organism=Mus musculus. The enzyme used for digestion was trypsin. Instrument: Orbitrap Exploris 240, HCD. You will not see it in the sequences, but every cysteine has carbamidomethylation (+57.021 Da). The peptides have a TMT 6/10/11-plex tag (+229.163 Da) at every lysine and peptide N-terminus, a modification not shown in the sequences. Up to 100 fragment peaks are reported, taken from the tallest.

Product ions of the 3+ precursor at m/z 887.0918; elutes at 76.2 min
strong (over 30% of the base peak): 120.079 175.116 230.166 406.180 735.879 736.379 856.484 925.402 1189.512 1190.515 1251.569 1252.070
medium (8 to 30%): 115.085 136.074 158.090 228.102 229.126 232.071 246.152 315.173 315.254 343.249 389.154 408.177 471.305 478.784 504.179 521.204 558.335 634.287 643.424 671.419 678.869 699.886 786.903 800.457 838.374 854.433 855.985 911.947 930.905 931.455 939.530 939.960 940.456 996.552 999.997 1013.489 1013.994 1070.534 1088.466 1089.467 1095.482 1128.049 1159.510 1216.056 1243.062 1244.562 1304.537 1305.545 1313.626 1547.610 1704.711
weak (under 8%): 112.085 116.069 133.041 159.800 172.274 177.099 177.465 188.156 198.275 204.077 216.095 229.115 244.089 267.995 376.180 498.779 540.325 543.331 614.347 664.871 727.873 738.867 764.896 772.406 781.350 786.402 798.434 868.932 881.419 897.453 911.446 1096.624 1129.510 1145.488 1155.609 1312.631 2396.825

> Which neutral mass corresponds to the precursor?
2658.254 Da, which is the difference m/z − 1.00728 multiplied by 3.

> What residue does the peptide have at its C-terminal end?
Arginine (R).

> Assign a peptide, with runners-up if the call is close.
  LQSLERGVNEDTYSGFLDCAR (confidence 99%)

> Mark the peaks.
406.18 = y(3), 736.38 = b(11)^2 iso1, 735.88 = b(11)^2, 230.17 = intact tag, 175.12 = y(1), 1190.52 = y(10) iso1, 1189.51 = y(10), 925.40 = y(8), 120.08 = imm. F, 940.46 = b(15)^2 iso1, 838.37 = y(7), 996.55 = b(7)-NH3, 136.07 = imm. Y, 1013.99 = b(16)^2 iso1, 315.25 = a(1), 1089.47 = y(9) iso1, 471.31 = b(2), 939.96 = b(15)^2, 671.42 = b(4), 939.53 = b(6)-NH3, 389.15 = y(3)-NH3, 1305.55 = y(11) iso1, 558.34 = b(3), 343.25 = b(1), 1088.47 = y(9), 521.20 = y(4), 800.46 = b(5), 478.78 = b(6)^2, 911.95 = b(14)^2 iso1, 1013.49 = b(16)^2, 1304.54 = y(11), 634.29 = y(5), 1547.61 = y(13), 232.07 = CA internal, 229.13 = y(2)-NH3, 158.09 = y(1)-NH3, 504.18 = y(4)-NH3, 643.42 = a(4), 246.15 = y(2), 133.04 = imm. C(cam), 881.42 = prec-NH3^3, 911.45 = b(14)^2, 786.40 = b(12)^2, 781.35 = y(6), 376.18 = FLD internal, 216.10 = QS internal, 498.78 = b(7)-NH3^2, 540.33 = b(3)-H2O, 244.09 = NE internal, 112.09 = imm. R-NH3, 204.08 = CA-CO internal, 229.12 = LD internal

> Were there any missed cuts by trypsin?
The peptide has 1, after R6.

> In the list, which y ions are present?
y1, y2, y3, y4, y5, y6, y7, y8, y9, y10, y11 and y13.